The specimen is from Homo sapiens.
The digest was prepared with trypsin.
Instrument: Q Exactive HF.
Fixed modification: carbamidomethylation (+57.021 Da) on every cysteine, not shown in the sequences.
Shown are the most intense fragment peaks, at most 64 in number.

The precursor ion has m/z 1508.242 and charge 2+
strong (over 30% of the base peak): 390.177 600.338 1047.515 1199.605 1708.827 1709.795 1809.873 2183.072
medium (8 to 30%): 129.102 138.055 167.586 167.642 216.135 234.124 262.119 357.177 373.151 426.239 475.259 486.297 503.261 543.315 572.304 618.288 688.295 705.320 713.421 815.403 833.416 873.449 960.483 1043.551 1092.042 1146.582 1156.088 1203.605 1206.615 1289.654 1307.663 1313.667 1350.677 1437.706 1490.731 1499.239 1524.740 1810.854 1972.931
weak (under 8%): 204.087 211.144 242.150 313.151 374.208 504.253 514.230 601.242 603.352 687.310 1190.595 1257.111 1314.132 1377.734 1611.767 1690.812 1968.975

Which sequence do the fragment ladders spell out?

The precursor appears at m/z 1508.242 with charge 2+; its neutral mass is 3014.469 Da.

y series, C-terminal residue first, counted from water plus a proton (19.018):
y? 486.297: +467.279 = a gap that this step does not resolve
y? 543.315: +57.018 = G
y? 600.338: +57.023 = G
y? 713.421: +113.083 = L/I
y? 873.449: +160.028 = C(+57.02)
y? 960.483: +87.034 = S
y? 1047.515: +87.032 = S
y? 1146.582: +99.067 = V
y? 1203.605: +57.023 = G
y? 1350.677: +147.072 = F
y? 1437.706: +87.029 = S
y? 1524.740: +87.034 = S
y? 1611.767: +87.027 = S
y? 1708.827: +97.060 = P
y? 1809.873: +101.046 = T
y? 1972.931: +163.058 = Y
y? 2183.072: +210.141 = tentatively L/I + P, order unknown
MH+ minus the last y ion: 832.40 = a gap that this step does not resolve

b series, N-terminal end first, starting from the mass of a proton (1.007):
b2 262.119: +261.112 = tentatively F + N, order unknown
b3 390.177: +128.058 = Q
b4 503.261: +113.084 = L/I
b5 618.288: +115.027 = D
b6 705.320: +87.032 = S
b7 833.416: +128.096 = K
b9 1043.551: +210.135 = tentatively L/I + P, order unknown
b10 1206.615: +163.064 = Y
b11 1307.663: +101.048 = T
b? 1968.975: +661.312 = a gap that this step does not resolve

Result: <261.112>QLDSK<210.135>YTPSSSFGVSSCLGG<467.279>, incomplete where a mass is shown. Any L could be I.

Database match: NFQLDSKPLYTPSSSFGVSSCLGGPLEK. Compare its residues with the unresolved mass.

Gap 261.112 -> NF (261.111)
Gap 210.135 -> PL (210.137)
Gap 467.279 -> PLEK (467.274)
The peptide's calculated mass is 3014.470 Da.

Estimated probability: 99%
Explained peaks:
1708.827	y17
390.177	b3
2183.072	y21
1047.515	y10
600.338	y6
1199.605	y23++
1809.873	y18
503.261	b4
486.297	y4
1307.663	b11
543.315	y5
1203.605	y12
618.288	b5
1499.239	prec-H2O++
705.320	b6
1206.615	b10
129.102	y1-H2O
960.483	y9
357.177	int. QLD
713.421	y7
262.119	b2
833.416	b7
1972.931	y19
234.124	a2
873.449	y8
1156.088	y22++
1350.677	y13
1289.654	b11-H2O
1437.706	y14
1092.042	y21++
216.135	int. SK
373.151	b3-NH3
688.295	b6-NH3
1043.551	b9
1524.740	y15
572.304	int. PLYTP
475.259	int. PLYT
815.403	b7-H2O
1313.667	y25++
1146.582	y11
242.150	int. QL
374.208	int. PLY
687.310	b6-H2O
1257.111	y24++
1690.812	y17-H2O
1968.975	b18
1314.132	b25++
1611.767	y16
211.144	int. PL
1190.595	y23-H2O++